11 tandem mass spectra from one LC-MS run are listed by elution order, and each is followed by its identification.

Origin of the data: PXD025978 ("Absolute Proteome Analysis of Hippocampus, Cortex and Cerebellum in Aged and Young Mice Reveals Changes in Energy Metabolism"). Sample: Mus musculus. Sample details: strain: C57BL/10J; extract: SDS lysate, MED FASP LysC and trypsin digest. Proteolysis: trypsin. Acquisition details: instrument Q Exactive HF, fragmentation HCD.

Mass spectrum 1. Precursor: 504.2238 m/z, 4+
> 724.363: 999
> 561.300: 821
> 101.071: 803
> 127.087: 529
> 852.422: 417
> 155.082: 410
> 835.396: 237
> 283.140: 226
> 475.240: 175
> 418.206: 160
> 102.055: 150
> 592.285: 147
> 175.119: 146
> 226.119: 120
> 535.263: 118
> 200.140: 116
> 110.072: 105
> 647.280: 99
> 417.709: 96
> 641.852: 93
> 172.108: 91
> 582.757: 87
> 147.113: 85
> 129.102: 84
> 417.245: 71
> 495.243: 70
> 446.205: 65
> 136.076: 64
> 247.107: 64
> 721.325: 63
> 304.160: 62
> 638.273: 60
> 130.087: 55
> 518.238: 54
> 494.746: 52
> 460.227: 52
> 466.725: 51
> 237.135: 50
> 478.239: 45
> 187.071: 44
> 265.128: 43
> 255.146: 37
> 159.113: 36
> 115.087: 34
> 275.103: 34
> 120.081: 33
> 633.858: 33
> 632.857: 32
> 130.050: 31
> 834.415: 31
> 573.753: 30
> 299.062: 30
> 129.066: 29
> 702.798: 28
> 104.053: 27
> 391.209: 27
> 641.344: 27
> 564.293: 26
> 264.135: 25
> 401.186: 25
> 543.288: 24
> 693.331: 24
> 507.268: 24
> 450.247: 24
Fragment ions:
| m/z | ion |
|---|---|
| 147.113 | y1 +K |
| 518.238 | y8^2 |
| 582.757 | y9^2 +E |
| 647.280 | y10^2 +E |
| 391.209 | b3 +RFS |
| 478.239 | b4 +S |
| 535.263 | b5 +G |
| 592.285 | b6 +G |
| 721.325 | b7 +E |
| 129.102 | y1-18 |
| 130.087 | y1-17 |
| 573.753 | y9-18^2 |
| 638.273 | y10-18^2 |
| 702.798 | y11-18^2 |
| 460.227 | b4-18 |
| 450.247 | a4 |
| 507.268 | a5 |
| 564.293 | a6 |
| 693.331 | a7 |
| 102.055 | E immonium |
| 104.053 | M immonium |
| 110.072 | H immonium |
| 120.081 | F immonium |
Sequence: RFSSGGEEEDFDRSMHK
Confidence: 90%
Runners-up: none found
Calculated mass: 2012.8647 Da; Cleavages seen: 8 of 16
Another precursor seems to contribute: GPQYGSLER/2 at m/z 503.75, with b2 155.082, y1 175.119, b3 283.140, y2 304.160, y3 417.245, b4 446.205, y5 561.300, y6 724.363, y7 852.422

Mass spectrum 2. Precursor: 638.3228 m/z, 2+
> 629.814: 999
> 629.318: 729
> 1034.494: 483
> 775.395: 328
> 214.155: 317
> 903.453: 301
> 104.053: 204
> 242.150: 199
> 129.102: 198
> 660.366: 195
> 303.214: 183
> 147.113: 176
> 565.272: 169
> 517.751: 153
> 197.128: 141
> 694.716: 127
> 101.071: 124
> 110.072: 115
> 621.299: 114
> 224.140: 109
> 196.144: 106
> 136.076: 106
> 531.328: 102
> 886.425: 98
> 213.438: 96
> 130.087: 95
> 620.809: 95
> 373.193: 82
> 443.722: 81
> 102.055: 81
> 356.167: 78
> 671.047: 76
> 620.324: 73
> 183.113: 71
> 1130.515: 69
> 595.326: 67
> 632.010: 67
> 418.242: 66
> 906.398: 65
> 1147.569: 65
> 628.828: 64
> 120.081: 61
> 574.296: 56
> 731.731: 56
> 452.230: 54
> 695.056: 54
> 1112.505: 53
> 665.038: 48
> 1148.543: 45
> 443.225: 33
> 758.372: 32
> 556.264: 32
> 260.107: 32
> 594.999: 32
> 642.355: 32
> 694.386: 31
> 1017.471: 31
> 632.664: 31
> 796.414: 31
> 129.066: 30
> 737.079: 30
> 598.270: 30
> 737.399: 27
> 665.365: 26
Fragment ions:
| m/z | ion |
|---|---|
| 147.113 | y1 +K |
| 303.214 | y2 +R |
| 418.242 | y3 +D |
| 531.328 | y4 +L |
| 660.366 | y5 +E |
| 775.395 | y6 +D |
| 903.453 | y7 +Q |
| 452.230 | y7^2 |
| 1034.494 | y8 +M |
| 517.751 | y8^2 |
| 1147.569 | y9 +L |
| 574.296 | y9^2 |
| 242.150 | b2 +QL |
| 373.193 | b3 +M |
| 565.272 | b9^2 |
| 129.102 | y1-18 |
| 130.087 | y1-17 |
| 642.355 | y5-18 |
| 758.372 | y6-17 |
| 886.425 | y7-17 |
| 443.225 | y7-18^2 |
| 443.722 | y7-17^2 |
| 1017.471 | y8-17 |
| 224.140 | b2-18 |
| 356.167 | b3-17 |
| 598.270 | b5-18 |
| 1112.505 | b9-17 |
| 556.264 | b9-18^2 |
| 101.071 | a1 |
| 214.155 | a2 |
| 629.318 | precursor-18^2 |
| 629.814 | precursor-17^2 |
| 260.107 | int MQ |
| 102.055 | E immonium |
| 104.053 | M immonium |
Sequence: QLMQDELDRK
Confidence: 99%
Runners-up: none found
Calculated mass: 1274.6289 Da; Cleavages seen: 9 of 9

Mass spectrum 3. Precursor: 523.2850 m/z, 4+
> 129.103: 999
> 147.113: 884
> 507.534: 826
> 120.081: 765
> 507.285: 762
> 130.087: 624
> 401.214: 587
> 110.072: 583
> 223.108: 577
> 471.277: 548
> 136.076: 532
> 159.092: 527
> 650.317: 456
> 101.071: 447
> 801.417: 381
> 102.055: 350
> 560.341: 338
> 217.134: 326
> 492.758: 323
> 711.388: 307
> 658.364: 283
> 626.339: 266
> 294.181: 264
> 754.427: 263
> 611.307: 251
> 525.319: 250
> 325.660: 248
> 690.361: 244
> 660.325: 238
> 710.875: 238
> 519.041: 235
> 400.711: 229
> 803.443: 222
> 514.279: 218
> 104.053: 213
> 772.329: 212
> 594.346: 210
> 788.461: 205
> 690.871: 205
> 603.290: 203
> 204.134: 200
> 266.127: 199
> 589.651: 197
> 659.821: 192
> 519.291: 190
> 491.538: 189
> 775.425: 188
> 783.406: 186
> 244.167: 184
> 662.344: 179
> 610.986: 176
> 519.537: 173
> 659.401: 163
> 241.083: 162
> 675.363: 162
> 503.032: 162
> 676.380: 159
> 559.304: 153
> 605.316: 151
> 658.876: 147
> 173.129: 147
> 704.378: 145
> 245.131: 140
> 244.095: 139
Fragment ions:
| m/z | ion |
|---|---|
| 147.113 | y1 +K |
| 525.319 | y4 +HQL |
| 711.388 | y5 +W |
| 603.290 | b5 |
| 492.758 | b8^2 +PRQ |
| 626.339 | b11^2 +PVA |
| 690.361 | b12^2 +Q |
| 783.406 | b13^2 +W |
| 610.986 | b15^3 +HQ |
| 129.103 | y1-18 |
| 130.087 | y1-17 |
| 507.285 | precursor-64^4 |
| 101.071 | Q immonium |
| 104.053 | M immonium |
| 110.072 | H immonium |
| 159.092 | W immonium |
| 507.534 | precursor-64^4 M+1 |
Sequence: DM(ox)IARPRQPVAQWHQLK
Confidence: 90%
Runners-up: none found
Calculated mass: 2089.1003 Da; Cleavages seen: 7 of 16

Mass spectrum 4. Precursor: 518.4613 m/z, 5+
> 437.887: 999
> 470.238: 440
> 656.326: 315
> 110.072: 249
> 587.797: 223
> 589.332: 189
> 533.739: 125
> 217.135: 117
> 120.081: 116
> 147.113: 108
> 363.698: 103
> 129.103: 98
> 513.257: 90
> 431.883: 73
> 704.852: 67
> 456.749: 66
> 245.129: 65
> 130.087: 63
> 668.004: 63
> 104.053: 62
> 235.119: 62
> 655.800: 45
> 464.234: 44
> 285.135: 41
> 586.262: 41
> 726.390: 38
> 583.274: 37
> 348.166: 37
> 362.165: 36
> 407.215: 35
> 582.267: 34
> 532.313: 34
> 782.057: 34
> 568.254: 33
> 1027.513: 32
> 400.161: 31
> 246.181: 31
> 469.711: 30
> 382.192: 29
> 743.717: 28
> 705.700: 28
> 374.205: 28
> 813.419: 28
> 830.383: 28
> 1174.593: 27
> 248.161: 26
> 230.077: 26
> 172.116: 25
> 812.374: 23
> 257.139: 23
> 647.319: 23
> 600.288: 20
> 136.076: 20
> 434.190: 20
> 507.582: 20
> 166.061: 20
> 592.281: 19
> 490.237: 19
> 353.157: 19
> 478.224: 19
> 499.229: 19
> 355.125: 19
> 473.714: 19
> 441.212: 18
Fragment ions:
| m/z | ion |
|---|---|
| 147.113 | y1 +K |
| 374.205 | y6^2 |
| 813.419 | y13^2 |
| 668.004 | y16^3 +GYR |
| 705.700 | y17^3 +L |
| 743.717 | y18^3 +N |
| 782.057 | y19^3 +D |
| 245.129 | b2 +ML |
| 129.103 | y1-18 |
| 130.087 | y1-17 |
| 217.135 | a2 |
| 382.192 | int HPF |
| 104.053 | M immonium |
| 110.072 | H immonium |
| 120.081 | F immonium |
| 136.076 | Y immonium |
Sequence: MLDNLGYRTGYTYRHPFVQEK
Confidence: 90%
Runners-up: none found
Calculated mass: 2587.2642 Da; Cleavages seen: 7 of 20

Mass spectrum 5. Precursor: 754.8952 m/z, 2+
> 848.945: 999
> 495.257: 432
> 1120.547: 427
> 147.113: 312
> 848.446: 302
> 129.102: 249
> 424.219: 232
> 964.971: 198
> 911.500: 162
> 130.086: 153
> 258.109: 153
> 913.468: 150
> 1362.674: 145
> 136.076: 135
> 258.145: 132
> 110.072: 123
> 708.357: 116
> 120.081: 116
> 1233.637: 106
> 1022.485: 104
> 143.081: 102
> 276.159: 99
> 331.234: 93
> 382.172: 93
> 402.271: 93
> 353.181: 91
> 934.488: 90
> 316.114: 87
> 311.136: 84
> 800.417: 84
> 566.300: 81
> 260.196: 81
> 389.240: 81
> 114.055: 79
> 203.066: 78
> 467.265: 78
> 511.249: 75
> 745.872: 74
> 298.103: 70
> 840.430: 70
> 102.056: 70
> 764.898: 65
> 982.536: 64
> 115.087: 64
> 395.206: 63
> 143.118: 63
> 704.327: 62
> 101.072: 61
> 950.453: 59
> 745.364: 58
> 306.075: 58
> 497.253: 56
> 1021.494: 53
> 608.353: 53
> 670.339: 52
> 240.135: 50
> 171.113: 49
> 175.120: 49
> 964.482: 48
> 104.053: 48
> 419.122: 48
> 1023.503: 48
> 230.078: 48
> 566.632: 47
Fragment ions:
| m/z | ion |
|---|---|
| 147.113 | y1 +K |
| 276.159 | y2 +E |
| 389.240 | y3 +I |
| 171.113 | b2 +GI |
| 934.488 | b8 |
| 1120.547 | b10 +AD |
| 1233.637 | b11 +I |
| 1362.674 | b12 +E |
| 129.102 | y1-18 |
| 130.086 | y1-17 |
| 258.145 | y2-18 |
| 143.118 | a2 |
| 298.103 | int EAD-18 |
| 316.114 | int EAD |
| 102.056 | E immonium |
| 104.053 | M immonium |
| 136.076 | Y immonium |
Sequence: GIMYRAIEADIEK
Confidence: 90%
Runners-up: none found
Calculated mass: 1507.7705 Da; Cleavages seen: 5 of 12

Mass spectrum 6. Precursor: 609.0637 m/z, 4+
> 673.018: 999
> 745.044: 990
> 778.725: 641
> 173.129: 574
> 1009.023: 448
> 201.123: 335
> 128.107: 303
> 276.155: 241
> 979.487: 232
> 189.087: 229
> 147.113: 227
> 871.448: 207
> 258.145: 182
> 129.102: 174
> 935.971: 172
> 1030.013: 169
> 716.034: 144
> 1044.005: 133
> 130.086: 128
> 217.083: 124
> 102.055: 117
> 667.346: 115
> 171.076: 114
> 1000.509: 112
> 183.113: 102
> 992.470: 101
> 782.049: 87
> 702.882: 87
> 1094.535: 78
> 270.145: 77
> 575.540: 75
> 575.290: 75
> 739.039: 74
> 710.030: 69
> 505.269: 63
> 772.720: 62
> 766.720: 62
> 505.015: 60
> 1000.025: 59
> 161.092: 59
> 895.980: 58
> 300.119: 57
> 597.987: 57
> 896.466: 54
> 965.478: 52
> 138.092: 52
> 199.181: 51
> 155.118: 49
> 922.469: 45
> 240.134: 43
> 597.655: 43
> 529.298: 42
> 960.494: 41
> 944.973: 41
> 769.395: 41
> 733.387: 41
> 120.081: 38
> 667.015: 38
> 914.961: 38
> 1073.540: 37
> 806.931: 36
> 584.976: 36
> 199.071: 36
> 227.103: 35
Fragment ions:
| m/z | ion |
|---|---|
| 147.113 | y1 +K |
| 276.155 | y2 +E |
| 702.882 | y11^2 |
| 895.980 | y15^2 |
| 597.655 | y15^3 |
| 960.494 | y16^2 +E |
| 1009.023 | y17^2 +P |
| 673.018 | y17^3 |
| 1073.540 | y18^2 +E |
| 716.034 | y18^3 |
| 745.044 | y19^3 +S |
| 778.725 | y20^3 +T |
| 201.123 | b2 +VT |
| 129.102 | y1-18 |
| 130.086 | y1-17 |
| 258.145 | y2-18 |
| 1000.025 | y17-18^2 |
| 1000.509 | y17-17^2 |
| 183.113 | b2-18 |
| 270.145 | b3-18 |
| 173.129 | a2 |
| 161.092 | int TS-28 |
| 171.076 | int TS-18 |
| 189.087 | int TS |
| 199.071 | int SE-18 |
| 217.083 | int SE |
| 227.103 | int EP |
| 102.055 | E immonium |
| 120.081 | F immonium |
| 597.987 | y15^3 M+1 |
Sequence: VTSEPEAVSERREIQGLFEEK
Confidence: 90%
Runners-up: none found
Calculated mass: 2432.2183 Da; Cleavages seen: 9 of 20

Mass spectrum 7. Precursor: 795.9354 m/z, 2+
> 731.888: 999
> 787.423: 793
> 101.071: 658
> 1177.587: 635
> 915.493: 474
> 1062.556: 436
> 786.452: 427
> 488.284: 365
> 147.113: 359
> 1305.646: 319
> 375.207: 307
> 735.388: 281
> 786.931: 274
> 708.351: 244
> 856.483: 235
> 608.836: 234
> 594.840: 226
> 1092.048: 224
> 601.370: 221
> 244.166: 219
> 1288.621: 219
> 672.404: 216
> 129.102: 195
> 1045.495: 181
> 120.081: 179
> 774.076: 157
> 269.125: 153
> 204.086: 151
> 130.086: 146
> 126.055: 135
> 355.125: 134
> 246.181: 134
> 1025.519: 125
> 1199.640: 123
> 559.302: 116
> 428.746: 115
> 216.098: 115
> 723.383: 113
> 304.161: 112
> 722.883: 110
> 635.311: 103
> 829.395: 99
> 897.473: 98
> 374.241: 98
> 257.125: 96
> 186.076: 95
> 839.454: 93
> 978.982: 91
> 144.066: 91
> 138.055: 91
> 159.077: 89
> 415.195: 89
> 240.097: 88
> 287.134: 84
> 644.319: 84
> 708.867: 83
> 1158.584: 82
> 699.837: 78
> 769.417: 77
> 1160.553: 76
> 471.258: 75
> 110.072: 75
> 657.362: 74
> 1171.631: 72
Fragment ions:
| m/z | ion |
|---|---|
| 147.113 | y1 +K |
| 375.207 | y3 +PM |
| 735.388 | y6 +FNV |
| 856.483 | b7 |
| 428.746 | b7^2 |
| 559.302 | b9^2 +FN |
| 608.836 | b10^2 +V |
| 657.362 | b11^2 +P |
| 722.883 | b12^2 +M |
| 129.102 | y1-18 |
| 130.086 | y1-17 |
| 839.454 | b7-17 |
| 1199.640 | b10-17 |
| 786.931 | precursor-18^2 |
| 787.423 | precursor-17^2 |
| 120.081 | F immonium |
| 723.383 | b12^2 M+1 |
Sequence: RVVMRVDFNVPMK
Confidence: 90%
Runners-up: none found
Calculated mass: 1589.8534 Da; Cleavages seen: 5 of 12

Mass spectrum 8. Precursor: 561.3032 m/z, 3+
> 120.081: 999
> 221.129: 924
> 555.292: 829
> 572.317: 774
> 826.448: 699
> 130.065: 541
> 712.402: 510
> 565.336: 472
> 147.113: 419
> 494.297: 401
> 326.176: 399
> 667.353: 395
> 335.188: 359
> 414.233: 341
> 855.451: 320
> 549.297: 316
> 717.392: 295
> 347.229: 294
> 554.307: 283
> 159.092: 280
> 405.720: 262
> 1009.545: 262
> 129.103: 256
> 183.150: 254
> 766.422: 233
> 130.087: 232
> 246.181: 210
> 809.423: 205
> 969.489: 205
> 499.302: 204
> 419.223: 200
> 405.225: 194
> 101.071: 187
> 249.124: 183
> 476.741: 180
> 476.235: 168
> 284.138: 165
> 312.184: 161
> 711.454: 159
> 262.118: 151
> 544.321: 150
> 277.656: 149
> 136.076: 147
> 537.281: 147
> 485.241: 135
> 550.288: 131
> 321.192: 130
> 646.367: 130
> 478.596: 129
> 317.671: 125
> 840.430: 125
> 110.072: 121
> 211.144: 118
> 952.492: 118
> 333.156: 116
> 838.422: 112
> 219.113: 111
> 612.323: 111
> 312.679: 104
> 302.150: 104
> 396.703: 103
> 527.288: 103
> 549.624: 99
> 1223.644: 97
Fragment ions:
| m/z | ion |
|---|---|
| 147.113 | y1 +K |
| 667.353 | y6 |
| 766.422 | y7 +V |
| 1009.545 | y10 +GSV |
| 1223.644 | y12 +DV |
| 612.323 | y12^2 |
| 717.392 | y14^2 +PL |
| 478.596 | y14^3 |
| 249.124 | b2 +TF |
| 129.103 | y1-18 |
| 130.087 | y1-17 |
| 221.129 | a2 |
| 120.081 | F immonium |
| 136.076 | Y immonium |
Sequence: TFPLDVGSVVGYSGRK
Confidence: 90%
Runners-up: none found
Calculated mass: 1680.8835 Da; Cleavages seen: 6 of 15
Another precursor seems to contribute: QIRSSPWNFAFTVK/3 at m/z 560.97, with y2 246.181, y3 347.229, y4 494.297, y5 565.336, b5 572.317, y6 712.402, y7 826.448, b7 855.451, b8 969.489

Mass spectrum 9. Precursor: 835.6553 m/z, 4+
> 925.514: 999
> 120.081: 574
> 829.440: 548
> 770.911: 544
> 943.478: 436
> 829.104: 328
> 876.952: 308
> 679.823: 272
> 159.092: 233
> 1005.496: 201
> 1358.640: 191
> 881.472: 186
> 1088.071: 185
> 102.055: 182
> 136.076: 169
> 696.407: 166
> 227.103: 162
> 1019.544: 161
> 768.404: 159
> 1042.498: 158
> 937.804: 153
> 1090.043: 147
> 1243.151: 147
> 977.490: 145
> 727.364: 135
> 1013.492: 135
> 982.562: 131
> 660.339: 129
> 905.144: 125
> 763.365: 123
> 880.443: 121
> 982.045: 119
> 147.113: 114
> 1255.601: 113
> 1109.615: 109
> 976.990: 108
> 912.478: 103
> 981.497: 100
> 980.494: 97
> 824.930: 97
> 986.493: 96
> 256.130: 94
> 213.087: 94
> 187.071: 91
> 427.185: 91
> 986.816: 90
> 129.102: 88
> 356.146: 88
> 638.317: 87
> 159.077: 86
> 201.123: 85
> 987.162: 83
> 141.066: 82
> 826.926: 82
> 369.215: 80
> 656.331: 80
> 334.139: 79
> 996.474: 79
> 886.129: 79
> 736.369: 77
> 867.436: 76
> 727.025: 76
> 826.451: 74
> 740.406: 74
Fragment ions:
| m/z | ion |
|---|---|
| 147.113 | y1 +K |
| 660.339 | y5 |
| 770.911 | y13^2 |
| 876.952 | y15^2 +PD |
| 912.478 | y16^2 +A |
| 976.990 | y17^2 +E |
| 1090.043 | y19^2 +PE |
| 727.025 | y19^3 |
| 763.365 | b7 |
| 129.102 | y1-18 |
| 102.055 | E immonium |
| 136.076 | Y immonium |
| 159.092 | W immonium |
| 727.364 | y19^3 M+1 |
| 977.490 | y17^2 M+1 |
Sequence: ATGYQELPDWPEEAPDPSVRNVEVPEWTK
Confidence: 90%
Runners-up: none found
Calculated mass: 3338.5732 Da; Cleavages seen: 8 of 28

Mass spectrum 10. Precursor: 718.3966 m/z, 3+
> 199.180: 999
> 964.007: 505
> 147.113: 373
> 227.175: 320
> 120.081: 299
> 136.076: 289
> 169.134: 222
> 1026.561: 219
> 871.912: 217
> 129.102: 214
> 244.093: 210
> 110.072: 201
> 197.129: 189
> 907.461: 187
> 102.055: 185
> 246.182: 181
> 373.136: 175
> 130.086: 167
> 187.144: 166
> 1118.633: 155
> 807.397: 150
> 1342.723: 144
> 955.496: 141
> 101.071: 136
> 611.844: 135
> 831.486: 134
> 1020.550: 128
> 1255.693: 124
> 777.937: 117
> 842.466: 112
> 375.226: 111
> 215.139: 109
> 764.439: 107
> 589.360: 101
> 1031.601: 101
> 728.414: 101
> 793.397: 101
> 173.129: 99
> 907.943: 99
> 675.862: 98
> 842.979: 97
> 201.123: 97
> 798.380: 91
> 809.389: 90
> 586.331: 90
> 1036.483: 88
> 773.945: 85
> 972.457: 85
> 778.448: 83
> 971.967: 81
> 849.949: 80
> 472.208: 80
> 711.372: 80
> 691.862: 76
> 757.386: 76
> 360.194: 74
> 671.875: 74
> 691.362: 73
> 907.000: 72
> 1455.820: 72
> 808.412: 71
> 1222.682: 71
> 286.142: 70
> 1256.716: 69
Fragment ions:
| m/z | ion |
|---|---|
| 147.113 | y1 +K |
| 246.182 | y2 +V |
| 375.226 | y3 +E |
| 589.360 | y5 +TI |
| 831.486 | y7 +LE |
| 1031.601 | y9 +SL |
| 1118.633 | y10 +S |
| 1255.693 | y11 +H |
| 1342.723 | y12 +S |
| 671.875 | y12^2 |
| 1455.820 | y13 +L |
| 728.414 | y13^2 |
| 777.937 | y14^2 +V |
| 842.466 | y15^2 +E |
| 907.000 | y16^2 +E |
| 964.007 | y17^2 +N |
| 1020.550 | y18^2 +L |
| 227.175 | b2 +LL |
| 129.102 | y1-18 |
| 130.086 | y1-17 |
| 955.496 | y17-17^2 |
| 199.180 | a2 |
| 173.129 | int LS-28 |
| 187.144 | int TI-28 |
| 197.129 | int TI-18 |
| 201.123 | int LS |
| 215.139 | int TI |
| 244.093 | int NE |
| 373.136 | int NEE |
| 472.208 | int NEEV |
| 102.055 | E immonium |
| 110.072 | H immonium |
Sequence: LLNEEVLSHSSLLETIEVK
Confidence: 99%
Runners-up: none found
Calculated mass: 2152.1627 Da; Cleavages seen: 15 of 18

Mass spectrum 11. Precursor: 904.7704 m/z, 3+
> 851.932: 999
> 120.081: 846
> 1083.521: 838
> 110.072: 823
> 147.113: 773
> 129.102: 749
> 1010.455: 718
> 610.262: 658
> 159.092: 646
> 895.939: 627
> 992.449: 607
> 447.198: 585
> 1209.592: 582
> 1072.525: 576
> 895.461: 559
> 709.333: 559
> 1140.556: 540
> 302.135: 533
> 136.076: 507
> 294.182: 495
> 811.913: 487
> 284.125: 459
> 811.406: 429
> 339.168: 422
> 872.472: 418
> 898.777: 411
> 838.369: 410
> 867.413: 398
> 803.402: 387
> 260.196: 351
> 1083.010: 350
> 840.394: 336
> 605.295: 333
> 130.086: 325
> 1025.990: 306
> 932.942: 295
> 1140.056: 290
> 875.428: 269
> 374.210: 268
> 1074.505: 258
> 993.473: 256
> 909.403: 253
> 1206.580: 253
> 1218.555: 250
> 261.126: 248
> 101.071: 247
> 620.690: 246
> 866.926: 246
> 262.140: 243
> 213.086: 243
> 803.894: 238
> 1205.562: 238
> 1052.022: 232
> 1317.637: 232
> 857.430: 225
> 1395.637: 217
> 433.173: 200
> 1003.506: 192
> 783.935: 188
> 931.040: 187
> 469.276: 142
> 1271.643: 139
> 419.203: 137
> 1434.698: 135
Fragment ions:
| m/z | ion |
|---|---|
| 147.113 | y1 +K |
| 260.196 | y2 +L |
| 857.430 | y7 |
| 1072.525 | y9 +SQ |
| 1209.592 | y10 +H |
| 605.295 | y10^2 |
| 803.402 | y13^2 +PLW |
| 851.932 | y14^2 +P |
| 1052.022 | y18^2 |
| 213.086 | b2 +(pyro)-QT |
| 447.198 | b4 +PH |
| 610.262 | b5 +Y |
| 709.333 | b6 +V |
| 838.369 | b7 +E |
| 909.403 | b8 +A |
| 1010.455 | b9 +T |
| 1317.637 | b12 +PPL |
| 129.102 | y1-18 |
| 130.086 | y1-17 |
| 993.473 | y17-18^2 |
| 992.449 | b9-18 |
| 1218.555 | b21-17^2 |
| 419.203 | a4 |
| 898.777 | precursor-18^3 |
| 284.125 | int EAT-18 |
| 302.135 | int EAT |
| 101.071 | Q immonium |
| 110.072 | H immonium |
| 120.081 | F immonium |
| 136.076 | Y immonium |
| 159.092 | W immonium |
Sequence: (pyro)-QTPHYVEATPPLWHSQSDFFTLK
Confidence: 90%
Runners-up: none found
Calculated mass: 2711.3020 Da; Cleavages seen: 14 of 22